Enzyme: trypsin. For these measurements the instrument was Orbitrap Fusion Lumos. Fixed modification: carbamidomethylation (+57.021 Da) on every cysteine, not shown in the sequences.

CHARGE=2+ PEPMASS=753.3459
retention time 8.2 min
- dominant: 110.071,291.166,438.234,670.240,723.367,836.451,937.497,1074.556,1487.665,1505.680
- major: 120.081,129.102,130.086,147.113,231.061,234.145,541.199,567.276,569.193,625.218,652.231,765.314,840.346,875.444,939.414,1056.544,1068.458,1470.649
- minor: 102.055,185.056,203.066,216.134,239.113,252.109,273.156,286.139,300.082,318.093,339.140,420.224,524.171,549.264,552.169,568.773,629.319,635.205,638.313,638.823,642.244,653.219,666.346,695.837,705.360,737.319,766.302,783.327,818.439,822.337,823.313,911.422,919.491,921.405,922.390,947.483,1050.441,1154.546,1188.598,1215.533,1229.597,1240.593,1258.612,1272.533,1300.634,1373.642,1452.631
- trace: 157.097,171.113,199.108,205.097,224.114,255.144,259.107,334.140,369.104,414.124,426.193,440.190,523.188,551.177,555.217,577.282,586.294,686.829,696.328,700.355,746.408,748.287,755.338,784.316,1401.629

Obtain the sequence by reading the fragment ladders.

The neutral mass calculated from the precursor m/z 753.3459 and charge 2+ is 1504.677 Da.

Beginning at water plus a proton (19.018), read the y ions from the C-terminus:
y1 147.113: +128.095 = K
y2 234.145: +87.032 = S
y3 291.166: +57.021 = G
y4 438.234: +147.068 = F
y5 567.276: +129.042 = E
y6 666.346: +99.070 = V
y7 723.367: +57.021 = G
y8 836.451: +113.084 = L/I
y9 937.497: +101.046 = T
y10 1074.556: +137.059 = H
y11 1188.598: +114.042 = N
End of the y ladder to MH+: 317.09 = a gap, left open

b fragments, read from the N-terminus, starting with one proton (1.007):
b2 231.061: +230.054 = maybe D + D
b3 318.093: +87.032 = S
b5 569.193: +251.100 = possibly H + N (order not shown)
b6 670.240: +101.047 = T
b7 783.327: +113.087 = L/I
b8 840.346: +57.019 = G
b9 939.414: +99.068 = V
b10 1068.458: +129.044 = E
b11 1215.533: +147.075 = F
Step from the final b ion to the whole peptide (MH+ - H2O): 272.14 = a gap, left open

These steps get as far as [gap 230.054]SNHTLGVEFGSK, leaving the gaps open. Leu and Ile weigh the same, so both are written L.

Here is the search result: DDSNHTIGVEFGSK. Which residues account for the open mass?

The gap of 230.054 is DD, calculated 230.054.
Calculated mass 1504.679 Da; observed 1504.677 Da.

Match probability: 0.99
Ion assignments:
ion	m/z
immonium E	102.06
immonium H	110.07
immonium F	120.08
y1-H2O	129.10
y1-NH3	130.09
y1	147.11
GV internal	157.10
IG internal	171.11
a2	203.07
FG internal	205.10
y2-H2O	216.13
NH-CO internal	224.11
b2	231.06
y2	234.15
HT internal	239.11
NH internal	252.11
y3-H2O	273.16
GVE internal	286.14
y3	291.17
b3-H2O	300.08
b3	318.09
EFG internal	334.14
SNH internal	339.14
b4-H2O	414.12
y4-H2O	420.22
y4	438.23
SNHT internal	440.19
a5	541.20
y5-H2O	549.26
b5-NH3	552.17
y5	567.28
b5	569.19
y11-NH3^2	586.29
y12-H2O^2	629.32
y12^2	638.31
a6	642.24
b6-H2O	652.23
b6-NH3	653.22
y6	666.35
b6	670.24
y13-H2O^2	686.83
y13^2	695.84
y7-H2O	705.36
y7	723.37
b7-H2O	765.31
b7-NH3	766.30
b7	783.33
y8-H2O	818.44
b8-H2O	822.34
b8-NH3	823.31
y8	836.45
b8	840.35
a9	911.42
y9-H2O	919.49
b9-H2O	921.41
b9-NH3	922.39
y9	937.50
b9	939.41
b10-H2O	1050.44
y10-H2O	1056.54
b10	1068.46
y10	1074.56
y11	1188.60
b11	1215.53
y12-NH3	1258.61
y13-NH3	1373.64
p	1505.68